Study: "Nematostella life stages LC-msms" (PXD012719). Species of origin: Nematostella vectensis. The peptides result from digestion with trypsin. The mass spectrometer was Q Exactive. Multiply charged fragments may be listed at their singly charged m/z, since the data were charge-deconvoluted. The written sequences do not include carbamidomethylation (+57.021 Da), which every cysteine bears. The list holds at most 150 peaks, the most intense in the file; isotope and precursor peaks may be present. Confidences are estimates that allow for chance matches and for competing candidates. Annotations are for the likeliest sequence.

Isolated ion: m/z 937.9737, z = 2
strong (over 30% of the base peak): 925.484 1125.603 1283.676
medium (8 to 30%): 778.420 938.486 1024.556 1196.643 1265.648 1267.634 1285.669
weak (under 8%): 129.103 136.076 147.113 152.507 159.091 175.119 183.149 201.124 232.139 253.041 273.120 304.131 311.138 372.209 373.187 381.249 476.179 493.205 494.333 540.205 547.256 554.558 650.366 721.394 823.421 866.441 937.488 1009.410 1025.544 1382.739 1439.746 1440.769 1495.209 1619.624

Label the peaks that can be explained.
{"175.119": "y1", "201.124": "internal-TV", "232.139": "y2", "304.131": "b3-H2O", "476.179": "b5-NH3", "493.205": "b5", "650.366": "y6", "721.394": "y7", "778.420": "y8", "925.484": "y9", "1024.556": "y10", "1125.603": "y11", "1196.643": "y12", "1265.648": "y13-H2O", "1283.676": "y13", "1382.739": "y14", "1439.746": "y15"}

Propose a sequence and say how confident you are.
- SSFNGVSATVFGATGFLGR - 99%

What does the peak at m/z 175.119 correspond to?
Assignment for m/z 175.119: y1, i.e. the last residue (R), charge 1+.

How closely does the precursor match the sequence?
Compared with the calculated m/z (937.9734), the error amounts to +0.3 ppm.

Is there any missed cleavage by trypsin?
No, none.

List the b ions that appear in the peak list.
b5.